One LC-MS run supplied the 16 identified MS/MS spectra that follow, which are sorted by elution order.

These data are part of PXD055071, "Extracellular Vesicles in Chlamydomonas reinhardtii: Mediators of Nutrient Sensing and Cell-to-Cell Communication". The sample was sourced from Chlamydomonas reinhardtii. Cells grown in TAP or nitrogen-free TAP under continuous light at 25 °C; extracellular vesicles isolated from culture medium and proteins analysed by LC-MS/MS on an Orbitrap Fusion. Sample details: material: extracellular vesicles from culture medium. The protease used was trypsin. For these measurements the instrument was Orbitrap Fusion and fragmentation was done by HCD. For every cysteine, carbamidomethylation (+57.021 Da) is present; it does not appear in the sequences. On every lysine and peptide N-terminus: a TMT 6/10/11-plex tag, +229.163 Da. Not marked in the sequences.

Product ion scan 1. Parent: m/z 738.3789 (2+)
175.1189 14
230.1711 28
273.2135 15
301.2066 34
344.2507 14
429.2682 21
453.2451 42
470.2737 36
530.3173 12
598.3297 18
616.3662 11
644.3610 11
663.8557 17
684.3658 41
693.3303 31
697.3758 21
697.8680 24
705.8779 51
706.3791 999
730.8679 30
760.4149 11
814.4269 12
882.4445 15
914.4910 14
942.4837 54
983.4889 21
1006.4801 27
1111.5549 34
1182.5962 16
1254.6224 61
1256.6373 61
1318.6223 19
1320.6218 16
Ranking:
1) AQTGGM[Oxidation]SQPPTR, probability 0.90
Annotation: {"y1": 175.1189, "tag ion": 230.1711, "a1": 273.2135, "b1": 301.2066, "b2": 429.2682, "y4-NH3": 453.2451, "y4": 470.2737, "b3": 530.3173, "y5": 598.3297, "a5": 616.3662, "b5": 644.3610, "precursor-CH4SO^2+": 706.3791, "b7-CH4SO": 814.4269, "y9-CH4SO": 882.4445, "b8-CH4SO": 942.4837, "y10-CH4SO": 983.4889, "b8": 1006.4801, "y11-CH4SO": 1111.5549, "b10-H2O": 1182.5962}

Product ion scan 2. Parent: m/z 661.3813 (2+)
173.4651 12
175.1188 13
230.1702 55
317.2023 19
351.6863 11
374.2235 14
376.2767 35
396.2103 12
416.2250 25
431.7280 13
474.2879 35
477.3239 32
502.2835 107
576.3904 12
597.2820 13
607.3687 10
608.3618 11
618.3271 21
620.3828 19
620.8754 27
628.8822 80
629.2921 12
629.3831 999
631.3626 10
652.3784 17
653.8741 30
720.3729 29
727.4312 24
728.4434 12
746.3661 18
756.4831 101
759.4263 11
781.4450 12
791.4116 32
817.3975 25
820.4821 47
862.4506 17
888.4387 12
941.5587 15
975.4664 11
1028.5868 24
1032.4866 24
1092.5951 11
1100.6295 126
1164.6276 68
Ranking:
1) SGQPM[Oxidation]VTK, probability 0.90
Annotation: {"tag ion": 230.1702, "b1": 317.2023, "b2": 374.2235, "y1": 376.2767, "a3": 474.2879, "y2": 477.3239, "b3": 502.2835, "y3": 576.3904, "precursor-CH4SO^2+": 629.3831, "precursor-H2O^2+": 652.3784, "b5": 746.3661, "y5-CH4SO": 756.4831, "b6-CH4SO": 781.4450, "y5": 820.4821, "y7-CH4SO": 941.5587}

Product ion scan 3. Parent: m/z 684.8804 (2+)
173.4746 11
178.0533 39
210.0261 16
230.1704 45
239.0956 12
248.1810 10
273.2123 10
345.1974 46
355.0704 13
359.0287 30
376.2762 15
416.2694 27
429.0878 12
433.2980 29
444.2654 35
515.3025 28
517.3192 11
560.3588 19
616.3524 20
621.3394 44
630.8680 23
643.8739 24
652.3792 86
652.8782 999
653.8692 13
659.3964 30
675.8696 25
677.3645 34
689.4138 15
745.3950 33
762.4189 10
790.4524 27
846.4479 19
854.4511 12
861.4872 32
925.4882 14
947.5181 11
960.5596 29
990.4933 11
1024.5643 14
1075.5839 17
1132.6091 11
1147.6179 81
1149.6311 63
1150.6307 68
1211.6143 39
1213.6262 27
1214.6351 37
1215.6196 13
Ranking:
1) DVATETM[Oxidation]K, probability 0.90
Annotation: {"tag ion": 230.1704, "b1": 345.1974, "y1": 376.2762, "a2": 416.2694, "b2": 444.2654, "b3": 515.3025, "y3-CH4SO": 560.3588, "b4": 616.3524, "precursor-CH4SO^2+": 652.8782, "precursor-H2O^2+": 675.8696, "b5": 745.3950, "y5-CH4SO": 790.4524, "b6": 846.4479, "y5": 854.4511, "y6-CH4SO": 861.4872, "y6": 925.4882, "y7-CH4SO": 960.5596, "y7": 1024.5643}

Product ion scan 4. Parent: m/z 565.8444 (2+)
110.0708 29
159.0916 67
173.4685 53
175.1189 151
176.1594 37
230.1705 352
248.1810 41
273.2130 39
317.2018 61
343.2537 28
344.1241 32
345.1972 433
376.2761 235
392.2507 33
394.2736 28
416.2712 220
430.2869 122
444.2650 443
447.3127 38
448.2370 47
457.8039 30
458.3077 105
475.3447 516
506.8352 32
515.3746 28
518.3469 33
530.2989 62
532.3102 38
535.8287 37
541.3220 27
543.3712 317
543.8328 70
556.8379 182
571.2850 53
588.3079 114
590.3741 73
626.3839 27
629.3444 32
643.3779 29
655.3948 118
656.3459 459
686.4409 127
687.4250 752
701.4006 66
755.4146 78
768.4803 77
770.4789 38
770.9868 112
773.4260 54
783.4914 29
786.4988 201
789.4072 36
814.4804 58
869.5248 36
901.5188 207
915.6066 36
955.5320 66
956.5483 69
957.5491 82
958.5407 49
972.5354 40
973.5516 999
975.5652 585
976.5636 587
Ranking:
1) SLLPQTSR, probability 0.90
Annotation: {"y1": 175.1189, "tag ion": 230.1705, "b1": 317.2018, "b2": 430.2869, "a3": 515.3746, "b3": 543.3712, "precursor-H2O^2+": 556.8379, "y5-NH3": 571.2850, "y5": 588.3079, "y6": 701.4006, "b5": 768.4803, "y7": 814.4804, "b6": 869.5248, "b7": 956.5483, "b7 isotope": 957.5491}

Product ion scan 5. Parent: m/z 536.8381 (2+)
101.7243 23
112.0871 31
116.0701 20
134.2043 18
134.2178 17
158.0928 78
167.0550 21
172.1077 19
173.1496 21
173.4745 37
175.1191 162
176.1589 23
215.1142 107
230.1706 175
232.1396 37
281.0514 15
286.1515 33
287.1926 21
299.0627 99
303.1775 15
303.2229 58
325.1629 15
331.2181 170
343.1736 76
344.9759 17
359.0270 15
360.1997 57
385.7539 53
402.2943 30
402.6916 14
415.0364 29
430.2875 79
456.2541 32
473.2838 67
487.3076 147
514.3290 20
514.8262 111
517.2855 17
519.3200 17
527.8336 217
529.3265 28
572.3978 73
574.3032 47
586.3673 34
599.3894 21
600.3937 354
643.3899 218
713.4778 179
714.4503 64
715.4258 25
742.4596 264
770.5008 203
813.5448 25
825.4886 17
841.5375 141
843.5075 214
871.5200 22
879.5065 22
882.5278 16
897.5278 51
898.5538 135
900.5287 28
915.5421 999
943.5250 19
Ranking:
1) TVGIIGAGR, probability 0.99
Annotation: {"immonium R-NH3": 112.0871, "y1-NH3": 158.0928, "y1": 175.1191, "y2-NH3": 215.1142, "tag ion": 230.1706, "y2": 232.1396, "y3-NH3": 286.1515, "y3": 303.1775, "a1": 303.2229, "b1": 331.2181, "y4-NH3": 343.1736, "y4": 360.1997, "a2": 402.2943, "b2": 430.2875, "y5-NH3": 456.2541, "y5": 473.2838, "b3": 487.3076, "precursor-H2O^2+": 527.8336, "a4": 572.3978, "y6": 586.3673, "b4": 600.3937, "y7": 643.3899, "b5": 713.4778, "y8": 742.4596, "b6": 770.5008, "a7": 813.5448, "b7": 841.5375, "b8": 898.5538}

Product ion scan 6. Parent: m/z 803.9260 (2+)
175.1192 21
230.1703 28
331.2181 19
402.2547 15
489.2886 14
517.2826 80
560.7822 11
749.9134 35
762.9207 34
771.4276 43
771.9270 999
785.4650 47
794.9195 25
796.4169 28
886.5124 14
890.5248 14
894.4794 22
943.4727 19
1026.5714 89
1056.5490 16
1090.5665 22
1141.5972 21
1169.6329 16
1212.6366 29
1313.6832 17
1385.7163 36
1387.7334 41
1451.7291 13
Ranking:
1) TADGM[Oxidation]TANLLQAR, probability 0.90
Annotation: {"y1": 175.1192, "tag ion": 230.1703, "b1": 331.2181, "b2": 402.2547, "a3": 489.2886, "b3": 517.2826, "precursor-CH4SO^2+": 771.9270, "y7": 785.4650, "precursor-H2O^2+": 794.9195, "y8": 886.5124, "b8-CH4SO": 943.4727, "y10-CH4SO": 1026.5714, "b9-CH4SO": 1056.5490, "y10": 1090.5665, "y11-CH4SO": 1141.5972, "b10-CH4SO": 1169.6329, "y12-CH4SO": 1212.6366}

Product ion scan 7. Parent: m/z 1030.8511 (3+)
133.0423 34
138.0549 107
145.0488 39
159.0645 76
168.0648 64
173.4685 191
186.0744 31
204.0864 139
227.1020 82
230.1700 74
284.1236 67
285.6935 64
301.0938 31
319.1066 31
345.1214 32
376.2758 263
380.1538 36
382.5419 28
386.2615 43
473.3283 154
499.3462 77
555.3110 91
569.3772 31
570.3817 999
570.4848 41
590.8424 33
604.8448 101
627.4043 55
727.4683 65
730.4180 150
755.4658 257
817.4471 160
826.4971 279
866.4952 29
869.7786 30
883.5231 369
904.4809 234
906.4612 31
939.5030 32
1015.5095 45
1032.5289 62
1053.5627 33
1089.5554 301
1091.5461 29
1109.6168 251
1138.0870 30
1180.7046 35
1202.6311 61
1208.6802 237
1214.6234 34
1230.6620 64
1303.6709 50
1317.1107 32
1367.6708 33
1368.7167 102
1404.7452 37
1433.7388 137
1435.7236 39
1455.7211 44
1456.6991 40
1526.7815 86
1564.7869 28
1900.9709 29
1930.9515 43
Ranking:
1) GVLAGQAGPEVCSACTTLGQSSCPPK, probability 0.99
Annotation: {"immonium C(cam)": 133.0423, "int(PE)": 227.1020, "tag ion": 230.1700, "int(GPE)": 284.1236, "y3^2+": 285.6935, "int(CSA)": 319.1066, "int(SCP)": 345.1214, "y1": 376.2758, "b2": 386.2615, "y2": 473.3283, "b3": 499.3462, "b4": 570.3817, "b5": 627.4043, "a6": 727.4683, "y4": 730.4180, "b6": 755.4658, "y5": 817.4471, "b7": 826.4971, "b8-NH3": 866.4952, "b8": 883.5231, "y6": 904.4809, "y7-NH3": 1015.5095, "y7": 1032.5289, "y8": 1089.5554, "b10": 1109.6168, "y9": 1202.6311, "b11": 1208.6802, "y10": 1303.6709, "b12": 1368.7167, "y11": 1404.7452, "b14": 1526.7815, "y12": 1564.7869}

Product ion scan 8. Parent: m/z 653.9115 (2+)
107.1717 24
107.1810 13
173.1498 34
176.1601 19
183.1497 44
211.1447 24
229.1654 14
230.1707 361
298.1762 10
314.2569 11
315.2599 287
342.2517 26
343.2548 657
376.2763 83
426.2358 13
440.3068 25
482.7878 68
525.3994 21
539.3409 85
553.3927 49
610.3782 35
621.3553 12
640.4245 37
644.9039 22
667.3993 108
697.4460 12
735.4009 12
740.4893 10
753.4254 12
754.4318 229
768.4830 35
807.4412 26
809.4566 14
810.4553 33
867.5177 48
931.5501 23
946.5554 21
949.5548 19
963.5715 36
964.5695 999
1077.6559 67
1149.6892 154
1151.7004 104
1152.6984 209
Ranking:
1) LPISGAYK, probability 0.99
Annotation: {"int(PI-CO)": 183.1497, "int(PI)": 211.1447, "tag ion": 230.1707, "int(PIS)": 298.1762, "a1": 315.2599, "b1": 343.2548, "y1": 376.2763, "int(PISGA)": 426.2358, "b2": 440.3068, "y7^2+": 482.7878, "a3": 525.3994, "y2": 539.3409, "b3": 553.3927, "y3": 610.3782, "b4": 640.4245, "precursor-H2O^2+": 644.9039, "y4": 667.3993, "b5": 697.4460, "a6": 740.4893, "y5": 754.4318, "b6": 768.4830, "y6": 867.5177, "b7": 931.5501, "y7-H2O": 946.5554, "y7": 964.5695}

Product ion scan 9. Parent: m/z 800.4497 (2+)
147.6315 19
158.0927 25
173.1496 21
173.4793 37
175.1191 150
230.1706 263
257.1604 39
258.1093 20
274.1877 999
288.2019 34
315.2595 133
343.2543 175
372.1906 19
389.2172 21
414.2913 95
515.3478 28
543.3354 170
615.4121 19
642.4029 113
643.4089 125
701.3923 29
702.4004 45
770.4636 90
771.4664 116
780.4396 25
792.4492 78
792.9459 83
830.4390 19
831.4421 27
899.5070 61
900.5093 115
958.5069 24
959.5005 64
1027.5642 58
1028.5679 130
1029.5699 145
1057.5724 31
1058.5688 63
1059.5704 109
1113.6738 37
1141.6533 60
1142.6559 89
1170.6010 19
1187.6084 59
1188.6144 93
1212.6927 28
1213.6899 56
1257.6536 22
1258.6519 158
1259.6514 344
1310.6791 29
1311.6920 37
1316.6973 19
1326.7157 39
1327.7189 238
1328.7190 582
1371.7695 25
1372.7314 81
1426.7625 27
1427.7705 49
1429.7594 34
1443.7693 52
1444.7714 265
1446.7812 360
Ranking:
1) IAEVQEQIADVR, probability 0.99
Annotation: {"y1-NH3": 158.0927, "y1": 175.1191, "tag ion": 230.1706, "y2-NH3": 257.1604, "y2": 274.1877, "a1": 315.2595, "b1": 343.2543, "y3-NH3": 372.1906, "y3": 389.2172, "b2": 414.2913, "a3": 515.3478, "b3": 543.3354, "b4": 642.4029, "y6": 701.3923, "b5": 770.4636, "y7": 830.4390, "b6": 899.5070, "y8": 958.5069, "b7": 1027.5642, "y9": 1057.5724, "y11": 1257.6536, "b10": 1326.7157}

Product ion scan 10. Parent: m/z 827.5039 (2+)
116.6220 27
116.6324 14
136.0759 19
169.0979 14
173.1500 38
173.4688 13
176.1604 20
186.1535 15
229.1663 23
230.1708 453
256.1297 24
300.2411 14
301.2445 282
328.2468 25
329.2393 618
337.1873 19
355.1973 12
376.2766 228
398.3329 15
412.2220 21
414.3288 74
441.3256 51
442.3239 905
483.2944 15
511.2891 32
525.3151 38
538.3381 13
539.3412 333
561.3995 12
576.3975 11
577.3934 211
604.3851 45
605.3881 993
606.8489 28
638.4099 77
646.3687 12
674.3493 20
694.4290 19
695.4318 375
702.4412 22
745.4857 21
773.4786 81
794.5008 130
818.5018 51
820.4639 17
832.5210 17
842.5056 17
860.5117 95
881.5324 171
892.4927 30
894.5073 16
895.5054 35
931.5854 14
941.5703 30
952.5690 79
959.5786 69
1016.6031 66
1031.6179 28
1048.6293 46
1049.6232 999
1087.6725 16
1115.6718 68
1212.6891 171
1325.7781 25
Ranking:
1) VLYPASVGVYK, probability 0.99
Annotation: {"immonium Y": 136.0759, "int(PA)": 169.0979, "tag ion": 230.1708, "int(PAS)": 256.1297, "a1": 301.2445, "b1": 329.2393, "int(PASV)": 355.1973, "y1": 376.2766, "int(PASVG)": 412.2220, "a2": 414.3288, "b2": 442.3239, "int(PASVGV)": 511.2891, "y8^2+": 525.3151, "y2": 539.3412, "a3": 577.3934, "b3": 605.3881, "y9^2+": 606.8489, "y3": 638.4099, "y4": 695.4318, "b4": 702.4412, "a5": 745.4857, "b5": 773.4786, "y5": 794.5008, "precursor-H2O^2+": 818.5018, "a6": 832.5210, "b6-H2O": 842.5056, "b6": 860.5117, "y6": 881.5324, "a7": 931.5854, "b7-H2O": 941.5703, "y7": 952.5690, "b7": 959.5786, "b8": 1016.6031, "y8-H2O": 1031.6179, "y8": 1049.6232, "a9": 1087.6725, "b9": 1115.6718, "y9": 1212.6891, "y10": 1325.7781}

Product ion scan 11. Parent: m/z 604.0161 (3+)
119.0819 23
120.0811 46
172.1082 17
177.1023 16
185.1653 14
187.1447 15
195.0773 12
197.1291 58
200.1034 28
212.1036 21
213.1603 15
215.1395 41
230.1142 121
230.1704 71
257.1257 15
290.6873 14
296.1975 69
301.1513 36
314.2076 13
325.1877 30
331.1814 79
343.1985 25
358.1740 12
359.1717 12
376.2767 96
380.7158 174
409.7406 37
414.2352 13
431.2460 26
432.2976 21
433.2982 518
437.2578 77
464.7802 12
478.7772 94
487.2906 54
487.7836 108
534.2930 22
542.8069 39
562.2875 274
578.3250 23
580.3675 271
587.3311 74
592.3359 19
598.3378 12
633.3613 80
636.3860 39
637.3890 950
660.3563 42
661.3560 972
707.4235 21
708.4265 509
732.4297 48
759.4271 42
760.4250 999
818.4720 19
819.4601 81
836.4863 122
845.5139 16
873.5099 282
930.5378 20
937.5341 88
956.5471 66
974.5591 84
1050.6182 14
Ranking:
1) GGSMVVLTQAGFGK, probability 0.99
Annotation: {"immonium F": 120.0811, "int(QA-CO)": 172.1082, "int(VL-CO)": 185.1653, "int(LT-CO)": 187.1447, "int(LT-H2O)": 197.1291, "int(QA)": 200.1034, "int(TQ-H2O)": 212.1036, "int(VL)": 213.1603, "int(LT)": 215.1395, "int(TQ)": 230.1142, "tag ion": 230.1704, "int(QAG)": 257.1257, "y3^2+": 290.6873, "int(VLT-H2O)": 296.1975, "int(TQA)": 301.1513, "int(VLT)": 314.2076, "int(LTQ-H2O)": 325.1877, "int(LTQ)": 343.1985, "int(TQAG)": 358.1740, "y1": 376.2767, "int(LTQA)": 414.2352, "b3": 431.2460, "y2": 433.2982, "a4": 534.2930, "b4": 562.2875, "y3": 580.3675, "precursor-NH3^3+": 598.3378, "a5": 633.3613, "y4": 637.3890, "b5": 661.3560, "y5": 708.4265, "a6": 732.4297, "b6": 760.4250, "y6-NH3": 819.4601, "y6": 836.4863, "a7": 845.5139, "b7": 873.5099, "y7": 937.5341, "b8-H2O": 956.5471, "b8": 974.5591, "y8": 1050.6182}

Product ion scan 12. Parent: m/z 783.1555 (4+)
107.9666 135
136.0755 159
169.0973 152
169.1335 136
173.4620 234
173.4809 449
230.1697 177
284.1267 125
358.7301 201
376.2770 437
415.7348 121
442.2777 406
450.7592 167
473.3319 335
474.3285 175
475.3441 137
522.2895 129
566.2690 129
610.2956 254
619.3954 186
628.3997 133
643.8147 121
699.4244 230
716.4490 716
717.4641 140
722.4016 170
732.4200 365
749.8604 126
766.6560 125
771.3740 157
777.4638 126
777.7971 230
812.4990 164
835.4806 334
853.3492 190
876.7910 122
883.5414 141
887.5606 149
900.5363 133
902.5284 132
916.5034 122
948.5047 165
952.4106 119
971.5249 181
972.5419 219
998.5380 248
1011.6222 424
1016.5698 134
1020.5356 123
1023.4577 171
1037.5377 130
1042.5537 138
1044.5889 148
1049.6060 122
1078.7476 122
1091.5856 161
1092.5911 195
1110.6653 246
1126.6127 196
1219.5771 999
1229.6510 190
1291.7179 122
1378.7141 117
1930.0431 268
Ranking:
1) ETYVLYQCGTAAPNPADYGLPAATK, probability 0.90
Annotation: {"immonium Y": 136.0755, "tag ion": 230.1697, "int(PAD)": 284.1267, "y5^2+": 358.7301, "y1": 376.2770, "y4": 619.3954, "y5-NH3": 699.4244, "y5": 716.4490, "b4": 722.4016, "y6-NH3": 812.4990, "b5": 835.4806, "b6": 998.5380, "y8": 1049.6060, "b7": 1126.6127}

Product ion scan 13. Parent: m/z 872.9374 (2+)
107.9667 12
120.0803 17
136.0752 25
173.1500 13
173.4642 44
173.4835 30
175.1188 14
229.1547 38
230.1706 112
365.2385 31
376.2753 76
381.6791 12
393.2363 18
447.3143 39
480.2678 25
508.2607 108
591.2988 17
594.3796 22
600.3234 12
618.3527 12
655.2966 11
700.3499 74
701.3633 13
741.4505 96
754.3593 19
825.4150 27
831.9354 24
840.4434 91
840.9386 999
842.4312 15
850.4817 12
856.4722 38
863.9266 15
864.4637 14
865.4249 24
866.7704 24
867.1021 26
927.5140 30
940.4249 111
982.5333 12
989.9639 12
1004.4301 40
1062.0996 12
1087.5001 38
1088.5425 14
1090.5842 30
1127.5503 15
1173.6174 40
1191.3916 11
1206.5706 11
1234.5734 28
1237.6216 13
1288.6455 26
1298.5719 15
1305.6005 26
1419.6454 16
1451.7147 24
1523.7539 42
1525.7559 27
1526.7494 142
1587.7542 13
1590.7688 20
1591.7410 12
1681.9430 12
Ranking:
1) YDM[Oxidation]YADFFAK, probability 0.99
Annotation: {"immonium F": 120.0803, "immonium Y": 136.0752, "tag ion": 230.1706, "a1": 365.2385, "y1": 376.2753, "b1": 393.2363, "y2": 447.3143, "a2": 480.2678, "b2": 508.2607, "b3-CH4SO": 591.2988, "y3": 594.3796, "b3": 655.2966, "y4": 741.4505, "b4-CH4SO": 754.3593, "precursor-CH4SO^2+": 840.9386, "y5": 856.4722, "precursor-H2O^2+": 863.9266, "y6": 927.5140, "b6-CH4SO": 940.4249, "b6": 1004.4301, "b7-CH4SO": 1087.5001, "y7": 1090.5842, "y8-CH4SO": 1173.6174, "y8": 1237.6216, "y9-CH4SO": 1288.6455, "b8": 1298.5719, "b9-CH4SO": 1305.6005}

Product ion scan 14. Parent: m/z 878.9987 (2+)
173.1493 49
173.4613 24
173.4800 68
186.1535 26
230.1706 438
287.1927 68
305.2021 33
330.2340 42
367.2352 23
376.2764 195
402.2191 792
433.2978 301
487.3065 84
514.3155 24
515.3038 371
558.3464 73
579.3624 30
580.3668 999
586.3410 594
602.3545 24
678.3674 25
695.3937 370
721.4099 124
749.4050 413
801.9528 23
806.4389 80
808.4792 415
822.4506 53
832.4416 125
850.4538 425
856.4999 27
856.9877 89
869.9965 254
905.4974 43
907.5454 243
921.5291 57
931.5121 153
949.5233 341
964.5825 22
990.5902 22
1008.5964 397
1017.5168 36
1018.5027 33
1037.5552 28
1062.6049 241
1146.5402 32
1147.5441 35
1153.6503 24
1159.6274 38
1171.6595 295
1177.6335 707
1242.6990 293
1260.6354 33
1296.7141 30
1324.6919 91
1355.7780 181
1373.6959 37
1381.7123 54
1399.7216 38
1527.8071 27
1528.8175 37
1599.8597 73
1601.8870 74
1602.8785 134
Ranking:
1) GDIAYTVLDFGK, probability 0.99
Annotation: {"tag ion": 230.1706, "b1": 287.1927, "y1": 376.2764, "b2": 402.2191, "y2": 433.2978, "a3": 487.3065, "b3": 515.3038, "a4": 558.3464, "y3": 580.3668, "b4": 586.3410, "y4-NH3": 678.3674, "y4": 695.3937, "a5": 721.4099, "b5": 749.4050, "y5": 808.4792, "b6-H2O": 832.4416, "b6": 850.4538, "precursor-H2O^2+": 869.9965, "y6": 907.5454, "a7": 921.5291, "b7-H2O": 931.5121, "b7": 949.5233, "y7-H2O": 990.5902, "y7": 1008.5964, "b8": 1062.6049, "y8-H2O": 1153.6503, "b9-H2O": 1159.6274, "y8": 1171.6595, "b9": 1177.6335, "y9": 1242.6990, "a10": 1296.7141, "b10": 1324.6919, "y10": 1355.7780, "b11": 1381.7123}

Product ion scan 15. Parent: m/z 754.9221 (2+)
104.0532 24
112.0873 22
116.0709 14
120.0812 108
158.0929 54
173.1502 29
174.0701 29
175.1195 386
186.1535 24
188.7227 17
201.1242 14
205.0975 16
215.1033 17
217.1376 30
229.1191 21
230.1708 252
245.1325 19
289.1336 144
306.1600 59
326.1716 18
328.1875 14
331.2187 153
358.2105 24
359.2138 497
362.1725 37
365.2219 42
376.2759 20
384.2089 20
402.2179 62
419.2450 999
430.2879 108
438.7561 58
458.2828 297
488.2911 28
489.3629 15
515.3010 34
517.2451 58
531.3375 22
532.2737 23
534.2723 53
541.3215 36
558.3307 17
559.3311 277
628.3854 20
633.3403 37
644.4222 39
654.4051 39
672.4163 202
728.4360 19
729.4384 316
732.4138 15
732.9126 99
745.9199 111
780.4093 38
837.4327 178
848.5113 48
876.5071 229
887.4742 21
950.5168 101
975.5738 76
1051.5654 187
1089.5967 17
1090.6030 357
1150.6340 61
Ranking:
1) EVTLGFVDLMR, probability 0.99
Annotation: {"immonium M": 104.0532, "immonium R-NH3": 112.0873, "immonium F": 120.0812, "y1-NH3": 158.0929, "y1": 175.1195, "int(VT)": 201.1242, "int(GF)": 205.0975, "int(VD)": 215.1033, "int(LM-CO)": 217.1376, "int(DL)": 229.1191, "tag ion": 230.1708, "int(LM)": 245.1325, "y2-NH3": 289.1336, "y2": 306.1600, "int(VDL)": 328.1875, "a1": 331.2187, "b1": 359.2138, "int(FVD)": 362.1725, "y3-NH3": 402.2179, "y3": 419.2450, "a2": 430.2879, "b2": 458.2828, "y4-NH3": 517.2451, "a3": 531.3375, "y4": 534.2723, "b3-H2O": 541.3215, "b3": 559.3311, "y5": 633.3403, "a4": 644.4222, "b4-H2O": 654.4051, "b4": 672.4163, "b5": 729.4384, "precursor-H2O^2+": 745.9199, "y6": 780.4093, "y7": 837.4327, "a6": 848.5113, "b6": 876.5071, "y8": 950.5168, "b7": 975.5738, "y9": 1051.5654, "b8": 1090.6030, "y10": 1150.6340}

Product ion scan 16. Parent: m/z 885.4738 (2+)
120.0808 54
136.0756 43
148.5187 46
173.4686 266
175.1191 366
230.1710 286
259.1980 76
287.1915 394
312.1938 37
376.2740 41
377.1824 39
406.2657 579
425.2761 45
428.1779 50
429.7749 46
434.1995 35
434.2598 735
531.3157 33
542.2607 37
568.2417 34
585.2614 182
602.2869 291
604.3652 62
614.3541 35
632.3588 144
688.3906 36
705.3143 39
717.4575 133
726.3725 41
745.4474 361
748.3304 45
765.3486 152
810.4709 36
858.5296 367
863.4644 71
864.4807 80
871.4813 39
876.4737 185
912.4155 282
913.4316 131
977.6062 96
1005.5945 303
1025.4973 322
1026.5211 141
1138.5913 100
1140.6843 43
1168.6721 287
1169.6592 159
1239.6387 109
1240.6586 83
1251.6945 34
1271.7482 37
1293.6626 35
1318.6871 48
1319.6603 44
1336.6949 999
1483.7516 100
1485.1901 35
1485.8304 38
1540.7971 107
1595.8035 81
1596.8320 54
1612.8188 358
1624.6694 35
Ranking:
1) GFPTILFYPAGSDR, probability 0.99
Annotation: {"immonium F": 120.0808, "immonium Y": 136.0756, "y1": 175.1191, "tag ion": 230.1710, "a1": 259.1980, "b1": 287.1915, "int(PTI)": 312.1938, "y3": 377.1824, "a2": 406.2657, "int(PTIL)": 425.2761, "int(PAGSD)": 428.1779, "y4": 434.1995, "b2": 434.2598, "b3": 531.3157, "y6-NH3": 585.2614, "y6": 602.2869, "a4": 604.3652, "b4-H2O": 614.3541, "b4": 632.3588, "b5": 745.4474, "y7-NH3": 748.3304, "y7": 765.3486, "b6": 858.5296, "precursor-H2O^2+": 876.4737, "y8": 912.4155, "a7": 977.6062, "b7": 1005.5945, "y9": 1025.4973, "y10": 1138.5913, "b8": 1168.6721, "y11": 1239.6387, "y12-H2O": 1318.6871, "y12-NH3": 1319.6603, "y12": 1336.6949, "y13": 1483.7516, "b13": 1595.8035}